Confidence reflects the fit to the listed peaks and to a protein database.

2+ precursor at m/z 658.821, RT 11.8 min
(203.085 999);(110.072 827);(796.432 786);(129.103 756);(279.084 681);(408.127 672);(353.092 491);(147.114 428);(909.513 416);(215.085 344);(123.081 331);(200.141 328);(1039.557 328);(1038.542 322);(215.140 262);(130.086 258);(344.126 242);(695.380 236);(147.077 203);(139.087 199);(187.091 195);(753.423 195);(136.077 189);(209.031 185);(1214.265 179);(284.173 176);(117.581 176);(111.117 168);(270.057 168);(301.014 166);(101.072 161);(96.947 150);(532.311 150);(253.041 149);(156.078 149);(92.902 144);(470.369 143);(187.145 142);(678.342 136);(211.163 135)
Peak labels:
y1	147.077
y4	532.311
y5	695.380
y6	796.432
y7	909.513
y8	1038.542
b2	279.084
b3	408.127
b2-CH4SO	215.085
b3-CH4SO	344.126
immonium Q	101.072
immonium Y	136.077
Peptide candidates:
  M[+15.9949]MEITYTRKQ (confidence 65%)
  MM[+15.9949]EITYTRKQ (confidence 30%)
The fragments leave the site open.
Protein: DUF1579 domain-containing protein (NITMOv2_0449, A0A0K2G7H0) | Protein positions: 194-203 | Organism: Nitrospira moscoviensis

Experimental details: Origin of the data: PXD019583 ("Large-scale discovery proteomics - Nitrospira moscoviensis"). Sample organism: Nitrospira moscoviensis. Sample conditions: strain: M-1; genome: NZ_CP011801.1; material: cells; medium: NOB mineral salts medium with nitrite; setting: membrane bioreactor, steady state; extract: membrane protein fraction (DDM solubilised). Digestion was done with trypsin. The experiment used Q Exactive as its mass spectrometer.